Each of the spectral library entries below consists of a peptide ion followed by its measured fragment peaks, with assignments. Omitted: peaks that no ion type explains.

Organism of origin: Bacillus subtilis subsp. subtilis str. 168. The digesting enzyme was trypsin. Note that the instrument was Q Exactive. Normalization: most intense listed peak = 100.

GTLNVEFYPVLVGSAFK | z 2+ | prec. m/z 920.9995
120.08,10.6 (Imm-F)
129.10,4.4 (y1-H2O)
130.09,5.0 (y1-NH3)
136.08,4.0 (Imm-Y)
147.11,7.3 (y1)
159.08,13.3 (b2)
169.13,8.7 (internal PV-CO)
186.12,19.9 (internal NV-CO)
197.13,8.6 (internal PV)
200.14,5.0 (internal LN-CO)
214.12,30.1 (internal NV)
228.13,44.1 (internal LN)
254.15,36.5 (b3-H2O)
272.16,5.3 (b3)
277.12,3.7 (internal EF)
294.18,8.4 (y2)
310.21,13.2 (internal PVL)
327.20,5.0 (internal LNV)
329.18,4.9 (internal TLN)
343.16,12.4 (internal NVE)
365.22,4.5 (y3)
368.19,7.5 (b4-H2O)
369.18,6.3 (b4-NH3)
386.21,13.3 (b4)
409.28,7.6 (internal PVLV)
452.25,5.5 (y4)
457.28,7.7 (a5)
467.26,3.9 (b5-H2O)
468.25,16.9 (b5-NH3)
485.27,12.1 (b5)
509.27,44.8 (y5)
596.30,4.3 (b6-H2O)
597.29,6.3 (b6-NH3)
608.34,22.1 (y6)
721.43,18.0 (y7)
917.55,100.0 (y9)
1080.61,45.9 (y10)
1227.68,40.0 (y11)
1338.70,4.5 (y12-H2O)
1356.72,60.7 (y12)
1455.78,6.3 (y13)
Reliability: almost certain

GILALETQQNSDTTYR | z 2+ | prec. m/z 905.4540
143.12,32.2 (a2)
157.13,14.1 (internal LA-CO)
171.11,39.8 (b2)
175.12,25.5 (y1)
185.13,31.1 (internal LA)
243.13,7.9 (internal LE)
284.20,100.0 (b3)
298.21,9.3 (internal ILA)
314.17,8.8 (internal ALE)
327.24,22.6 (a4)
338.18,8.3 (y2)
355.23,76.0 (b4)
439.23,8.1 (y3)
440.33,10.4 (a5)
468.32,8.6 (b5)
540.28,28.2 (y4)
742.34,13.3 (y6)
856.38,30.9 (y7)
967.41,9.4 (y8-NH3)
984.44,32.0 (y8)
1095.47,5.4 (y9-NH3)
1112.50,26.9 (y9)
1196.51,4.5 (y10-NH3)
1213.54,79.1 (y10)
1324.58,7.5 (y11-H2O)
1342.59,43.8 (y11)
1526.71,9.7 (y13)
Reliability: almost certain